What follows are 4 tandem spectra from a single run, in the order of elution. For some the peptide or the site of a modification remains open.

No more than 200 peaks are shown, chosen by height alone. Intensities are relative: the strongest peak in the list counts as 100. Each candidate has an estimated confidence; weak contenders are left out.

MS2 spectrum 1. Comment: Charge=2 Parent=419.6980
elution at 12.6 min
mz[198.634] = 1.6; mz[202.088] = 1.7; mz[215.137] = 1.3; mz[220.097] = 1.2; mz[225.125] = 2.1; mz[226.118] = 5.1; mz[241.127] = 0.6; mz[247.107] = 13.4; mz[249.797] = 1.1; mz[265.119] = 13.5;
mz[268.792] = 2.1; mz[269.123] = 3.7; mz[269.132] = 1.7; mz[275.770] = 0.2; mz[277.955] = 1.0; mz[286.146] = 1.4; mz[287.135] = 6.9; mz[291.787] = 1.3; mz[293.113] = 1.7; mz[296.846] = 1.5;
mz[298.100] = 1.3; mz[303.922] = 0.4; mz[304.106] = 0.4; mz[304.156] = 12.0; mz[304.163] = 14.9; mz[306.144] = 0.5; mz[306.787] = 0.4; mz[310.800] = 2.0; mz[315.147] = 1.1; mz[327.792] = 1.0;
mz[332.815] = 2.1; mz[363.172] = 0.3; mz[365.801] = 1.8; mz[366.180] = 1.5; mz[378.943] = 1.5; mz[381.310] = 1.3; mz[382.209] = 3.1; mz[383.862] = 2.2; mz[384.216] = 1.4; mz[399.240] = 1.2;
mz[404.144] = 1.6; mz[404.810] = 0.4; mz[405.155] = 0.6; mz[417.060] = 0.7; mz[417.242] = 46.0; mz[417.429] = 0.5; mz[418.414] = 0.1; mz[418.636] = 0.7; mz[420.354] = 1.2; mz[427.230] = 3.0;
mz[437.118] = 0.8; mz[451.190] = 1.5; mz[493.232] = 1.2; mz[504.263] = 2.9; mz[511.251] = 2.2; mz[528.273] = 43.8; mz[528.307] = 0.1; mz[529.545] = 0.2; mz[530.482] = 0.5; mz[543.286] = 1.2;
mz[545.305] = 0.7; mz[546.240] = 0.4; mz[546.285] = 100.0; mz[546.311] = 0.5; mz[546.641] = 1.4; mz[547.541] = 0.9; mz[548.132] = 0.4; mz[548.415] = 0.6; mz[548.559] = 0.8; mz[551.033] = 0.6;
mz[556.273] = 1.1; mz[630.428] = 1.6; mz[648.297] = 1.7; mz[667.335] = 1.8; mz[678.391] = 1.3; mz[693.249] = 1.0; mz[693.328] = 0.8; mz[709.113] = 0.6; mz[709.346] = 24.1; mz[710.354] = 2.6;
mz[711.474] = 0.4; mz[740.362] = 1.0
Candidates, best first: no reliable match
Observed mass: 837.381 Da

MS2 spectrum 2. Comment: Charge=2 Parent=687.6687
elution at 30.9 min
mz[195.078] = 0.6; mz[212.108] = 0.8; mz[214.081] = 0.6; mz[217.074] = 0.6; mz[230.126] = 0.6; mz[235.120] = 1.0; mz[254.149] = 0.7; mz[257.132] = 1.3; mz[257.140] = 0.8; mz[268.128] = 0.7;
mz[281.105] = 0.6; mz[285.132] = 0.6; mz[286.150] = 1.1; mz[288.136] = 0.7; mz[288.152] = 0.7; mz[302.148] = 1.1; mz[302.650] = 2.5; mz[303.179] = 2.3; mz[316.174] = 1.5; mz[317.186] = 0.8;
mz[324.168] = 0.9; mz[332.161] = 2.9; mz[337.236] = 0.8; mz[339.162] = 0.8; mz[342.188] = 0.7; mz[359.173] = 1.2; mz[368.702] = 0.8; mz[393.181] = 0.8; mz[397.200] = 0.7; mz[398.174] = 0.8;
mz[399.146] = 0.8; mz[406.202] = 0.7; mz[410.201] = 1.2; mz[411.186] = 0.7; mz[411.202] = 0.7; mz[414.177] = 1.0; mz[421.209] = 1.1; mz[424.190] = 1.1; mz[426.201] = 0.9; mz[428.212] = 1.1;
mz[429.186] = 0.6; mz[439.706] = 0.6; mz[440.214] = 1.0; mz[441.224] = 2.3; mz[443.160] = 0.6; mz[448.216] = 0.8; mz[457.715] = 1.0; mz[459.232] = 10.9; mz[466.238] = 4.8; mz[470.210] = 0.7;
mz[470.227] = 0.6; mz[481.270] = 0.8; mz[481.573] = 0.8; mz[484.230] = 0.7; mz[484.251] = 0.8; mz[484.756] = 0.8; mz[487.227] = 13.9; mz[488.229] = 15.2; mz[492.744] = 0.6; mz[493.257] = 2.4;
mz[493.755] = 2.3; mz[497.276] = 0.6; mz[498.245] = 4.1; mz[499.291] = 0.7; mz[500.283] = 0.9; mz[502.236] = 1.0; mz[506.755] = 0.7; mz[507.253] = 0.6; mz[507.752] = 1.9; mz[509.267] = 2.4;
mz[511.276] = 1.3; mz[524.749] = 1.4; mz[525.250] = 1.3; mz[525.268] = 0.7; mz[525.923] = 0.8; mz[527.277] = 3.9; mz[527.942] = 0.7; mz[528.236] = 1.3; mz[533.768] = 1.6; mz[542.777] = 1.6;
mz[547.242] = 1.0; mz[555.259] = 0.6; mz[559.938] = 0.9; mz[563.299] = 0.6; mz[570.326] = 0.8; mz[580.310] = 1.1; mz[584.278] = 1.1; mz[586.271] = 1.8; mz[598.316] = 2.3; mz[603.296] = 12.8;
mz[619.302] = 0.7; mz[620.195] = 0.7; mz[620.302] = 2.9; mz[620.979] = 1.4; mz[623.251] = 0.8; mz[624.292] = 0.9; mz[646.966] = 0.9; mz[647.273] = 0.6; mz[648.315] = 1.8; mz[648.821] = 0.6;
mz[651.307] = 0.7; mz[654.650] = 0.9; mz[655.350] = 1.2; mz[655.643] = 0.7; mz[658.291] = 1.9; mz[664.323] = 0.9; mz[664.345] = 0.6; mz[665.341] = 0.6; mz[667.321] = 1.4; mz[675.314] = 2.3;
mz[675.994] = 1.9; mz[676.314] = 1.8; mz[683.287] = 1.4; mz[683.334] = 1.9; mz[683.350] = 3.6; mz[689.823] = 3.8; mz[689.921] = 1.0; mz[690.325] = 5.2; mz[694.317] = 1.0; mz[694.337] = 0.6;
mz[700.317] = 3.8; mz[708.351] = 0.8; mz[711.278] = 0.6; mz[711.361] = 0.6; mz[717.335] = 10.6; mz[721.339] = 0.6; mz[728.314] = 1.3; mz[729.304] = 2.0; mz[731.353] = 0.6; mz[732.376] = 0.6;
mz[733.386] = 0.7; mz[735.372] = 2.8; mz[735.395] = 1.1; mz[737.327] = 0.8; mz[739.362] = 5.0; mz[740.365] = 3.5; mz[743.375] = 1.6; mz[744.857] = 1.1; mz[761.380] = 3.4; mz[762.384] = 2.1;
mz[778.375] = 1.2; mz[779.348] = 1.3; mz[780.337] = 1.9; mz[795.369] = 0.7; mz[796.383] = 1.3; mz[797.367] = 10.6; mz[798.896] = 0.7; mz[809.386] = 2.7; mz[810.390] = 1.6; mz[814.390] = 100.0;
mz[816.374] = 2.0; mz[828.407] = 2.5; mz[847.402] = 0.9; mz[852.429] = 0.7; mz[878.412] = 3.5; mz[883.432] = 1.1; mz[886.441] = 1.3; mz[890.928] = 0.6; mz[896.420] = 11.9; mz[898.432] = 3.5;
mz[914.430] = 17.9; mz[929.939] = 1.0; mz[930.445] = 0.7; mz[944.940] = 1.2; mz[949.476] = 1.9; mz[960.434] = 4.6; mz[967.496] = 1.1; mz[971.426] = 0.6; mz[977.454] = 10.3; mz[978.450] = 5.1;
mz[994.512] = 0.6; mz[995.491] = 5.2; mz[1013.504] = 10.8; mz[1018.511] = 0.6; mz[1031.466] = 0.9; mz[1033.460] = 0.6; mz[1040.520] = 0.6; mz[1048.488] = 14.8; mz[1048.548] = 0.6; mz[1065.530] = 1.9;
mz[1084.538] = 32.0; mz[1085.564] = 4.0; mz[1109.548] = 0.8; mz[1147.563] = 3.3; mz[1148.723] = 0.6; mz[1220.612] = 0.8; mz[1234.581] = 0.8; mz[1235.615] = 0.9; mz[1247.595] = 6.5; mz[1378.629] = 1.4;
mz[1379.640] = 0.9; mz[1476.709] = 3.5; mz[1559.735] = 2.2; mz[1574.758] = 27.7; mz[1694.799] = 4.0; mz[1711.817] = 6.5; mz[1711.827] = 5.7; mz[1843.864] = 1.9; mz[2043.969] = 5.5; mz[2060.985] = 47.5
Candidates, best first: no reliable match
Observed mass: 1373.323 Da

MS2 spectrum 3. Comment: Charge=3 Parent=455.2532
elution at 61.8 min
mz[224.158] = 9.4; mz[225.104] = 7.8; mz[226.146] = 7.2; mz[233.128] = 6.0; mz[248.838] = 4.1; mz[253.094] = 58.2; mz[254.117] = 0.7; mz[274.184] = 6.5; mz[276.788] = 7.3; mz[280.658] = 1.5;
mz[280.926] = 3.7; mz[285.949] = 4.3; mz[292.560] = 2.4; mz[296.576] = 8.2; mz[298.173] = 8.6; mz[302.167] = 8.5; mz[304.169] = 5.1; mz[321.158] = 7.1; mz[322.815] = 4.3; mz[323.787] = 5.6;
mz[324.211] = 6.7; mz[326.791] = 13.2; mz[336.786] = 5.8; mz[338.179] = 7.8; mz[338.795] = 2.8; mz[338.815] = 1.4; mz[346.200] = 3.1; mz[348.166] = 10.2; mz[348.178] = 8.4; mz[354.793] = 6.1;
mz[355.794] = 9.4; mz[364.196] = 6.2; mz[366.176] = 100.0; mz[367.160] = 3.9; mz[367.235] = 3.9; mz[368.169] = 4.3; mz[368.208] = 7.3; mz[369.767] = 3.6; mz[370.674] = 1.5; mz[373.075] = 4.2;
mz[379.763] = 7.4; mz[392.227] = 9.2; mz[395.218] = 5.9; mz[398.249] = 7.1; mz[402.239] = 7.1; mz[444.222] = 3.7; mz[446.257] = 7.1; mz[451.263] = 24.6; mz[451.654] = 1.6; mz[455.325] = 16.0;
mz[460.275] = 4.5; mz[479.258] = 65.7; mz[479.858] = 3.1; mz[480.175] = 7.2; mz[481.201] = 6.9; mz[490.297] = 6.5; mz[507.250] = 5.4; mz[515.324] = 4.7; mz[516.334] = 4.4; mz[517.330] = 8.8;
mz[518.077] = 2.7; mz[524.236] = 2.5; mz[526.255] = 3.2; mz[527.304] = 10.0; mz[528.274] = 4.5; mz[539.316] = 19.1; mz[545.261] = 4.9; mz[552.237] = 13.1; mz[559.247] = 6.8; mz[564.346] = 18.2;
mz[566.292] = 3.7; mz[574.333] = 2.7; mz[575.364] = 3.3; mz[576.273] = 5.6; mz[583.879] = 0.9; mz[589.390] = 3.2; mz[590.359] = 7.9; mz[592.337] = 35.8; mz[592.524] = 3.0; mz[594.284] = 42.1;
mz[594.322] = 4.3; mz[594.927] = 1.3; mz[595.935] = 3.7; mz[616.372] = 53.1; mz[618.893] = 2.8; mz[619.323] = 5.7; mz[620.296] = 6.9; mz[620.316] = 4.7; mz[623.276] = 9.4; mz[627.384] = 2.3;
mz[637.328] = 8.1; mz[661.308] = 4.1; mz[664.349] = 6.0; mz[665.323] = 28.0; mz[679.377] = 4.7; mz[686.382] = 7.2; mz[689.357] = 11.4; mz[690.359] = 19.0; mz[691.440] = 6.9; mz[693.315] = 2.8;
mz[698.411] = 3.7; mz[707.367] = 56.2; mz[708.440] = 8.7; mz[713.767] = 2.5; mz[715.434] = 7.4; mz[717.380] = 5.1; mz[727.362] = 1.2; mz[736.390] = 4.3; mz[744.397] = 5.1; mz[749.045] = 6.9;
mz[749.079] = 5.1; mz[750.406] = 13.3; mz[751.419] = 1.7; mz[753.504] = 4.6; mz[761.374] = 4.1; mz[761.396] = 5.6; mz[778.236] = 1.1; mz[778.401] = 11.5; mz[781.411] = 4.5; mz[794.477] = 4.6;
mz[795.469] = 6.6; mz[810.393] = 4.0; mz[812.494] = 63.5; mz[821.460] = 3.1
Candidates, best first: not identified
Observed mass: 1362.738 Da

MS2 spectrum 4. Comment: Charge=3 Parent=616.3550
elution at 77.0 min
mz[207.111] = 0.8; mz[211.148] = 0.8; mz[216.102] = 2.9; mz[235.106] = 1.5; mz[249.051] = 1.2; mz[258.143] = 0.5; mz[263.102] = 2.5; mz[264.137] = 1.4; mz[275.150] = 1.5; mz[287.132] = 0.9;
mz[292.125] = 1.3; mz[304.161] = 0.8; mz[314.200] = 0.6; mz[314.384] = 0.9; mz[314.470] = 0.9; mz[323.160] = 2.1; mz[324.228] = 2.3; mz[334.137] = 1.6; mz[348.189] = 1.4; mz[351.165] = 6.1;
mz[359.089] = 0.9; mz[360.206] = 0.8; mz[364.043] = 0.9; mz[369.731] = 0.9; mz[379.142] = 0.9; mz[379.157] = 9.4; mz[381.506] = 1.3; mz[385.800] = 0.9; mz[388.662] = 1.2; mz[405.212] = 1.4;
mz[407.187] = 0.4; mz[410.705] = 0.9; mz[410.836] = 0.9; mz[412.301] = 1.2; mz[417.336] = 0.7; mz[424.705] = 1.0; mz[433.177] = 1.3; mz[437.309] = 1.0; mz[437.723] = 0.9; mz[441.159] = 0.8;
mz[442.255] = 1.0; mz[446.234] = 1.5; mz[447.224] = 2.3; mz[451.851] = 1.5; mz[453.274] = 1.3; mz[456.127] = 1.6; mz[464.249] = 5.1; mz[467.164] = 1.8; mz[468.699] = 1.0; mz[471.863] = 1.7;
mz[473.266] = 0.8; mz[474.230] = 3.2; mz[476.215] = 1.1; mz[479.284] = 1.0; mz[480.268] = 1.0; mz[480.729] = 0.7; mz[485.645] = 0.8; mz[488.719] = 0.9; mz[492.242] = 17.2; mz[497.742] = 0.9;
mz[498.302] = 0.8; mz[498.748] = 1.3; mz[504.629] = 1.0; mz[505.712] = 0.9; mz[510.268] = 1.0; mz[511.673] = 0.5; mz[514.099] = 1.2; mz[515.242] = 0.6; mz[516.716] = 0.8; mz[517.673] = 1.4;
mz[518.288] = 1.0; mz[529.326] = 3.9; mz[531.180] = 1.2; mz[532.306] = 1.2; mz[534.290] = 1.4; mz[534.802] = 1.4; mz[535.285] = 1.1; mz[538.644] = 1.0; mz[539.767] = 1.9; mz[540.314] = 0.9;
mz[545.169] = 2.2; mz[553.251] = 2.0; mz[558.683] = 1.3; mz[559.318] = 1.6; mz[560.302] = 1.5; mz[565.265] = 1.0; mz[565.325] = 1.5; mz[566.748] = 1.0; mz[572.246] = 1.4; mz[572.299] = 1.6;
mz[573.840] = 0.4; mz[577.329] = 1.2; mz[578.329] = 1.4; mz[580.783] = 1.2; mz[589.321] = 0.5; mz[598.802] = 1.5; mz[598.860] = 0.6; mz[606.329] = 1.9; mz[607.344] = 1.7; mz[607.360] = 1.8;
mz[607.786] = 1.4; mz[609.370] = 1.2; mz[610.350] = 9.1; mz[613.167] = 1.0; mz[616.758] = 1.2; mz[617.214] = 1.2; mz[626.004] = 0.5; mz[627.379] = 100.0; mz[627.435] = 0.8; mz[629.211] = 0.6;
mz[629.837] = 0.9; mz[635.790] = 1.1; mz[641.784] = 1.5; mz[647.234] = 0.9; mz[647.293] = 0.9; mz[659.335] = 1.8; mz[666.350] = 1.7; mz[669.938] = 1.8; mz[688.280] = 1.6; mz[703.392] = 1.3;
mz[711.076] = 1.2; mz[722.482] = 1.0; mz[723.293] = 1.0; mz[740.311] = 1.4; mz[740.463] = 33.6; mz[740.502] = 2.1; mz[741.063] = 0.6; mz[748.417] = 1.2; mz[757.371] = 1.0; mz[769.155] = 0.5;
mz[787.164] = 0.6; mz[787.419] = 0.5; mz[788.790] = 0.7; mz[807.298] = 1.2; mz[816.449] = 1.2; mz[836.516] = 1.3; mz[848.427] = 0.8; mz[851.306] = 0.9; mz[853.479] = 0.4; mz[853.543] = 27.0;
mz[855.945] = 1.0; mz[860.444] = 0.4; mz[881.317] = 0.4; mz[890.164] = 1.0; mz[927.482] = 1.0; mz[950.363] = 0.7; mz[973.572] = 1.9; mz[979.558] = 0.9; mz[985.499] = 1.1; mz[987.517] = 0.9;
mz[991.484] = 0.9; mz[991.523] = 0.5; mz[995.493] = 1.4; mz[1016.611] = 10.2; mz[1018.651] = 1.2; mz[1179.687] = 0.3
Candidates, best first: no confident match
Observed mass: 1846.043 Da

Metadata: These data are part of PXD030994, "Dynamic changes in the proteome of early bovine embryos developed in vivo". Sample species: Bos taurus. Sample conditions: strain: Holstein (donor dams); material: pooled embryos; setting: developed in vivo; time: 8-12 cell stage. The protein sample was treated with trypsin for digestion. MS instrument: timsTOF Pro.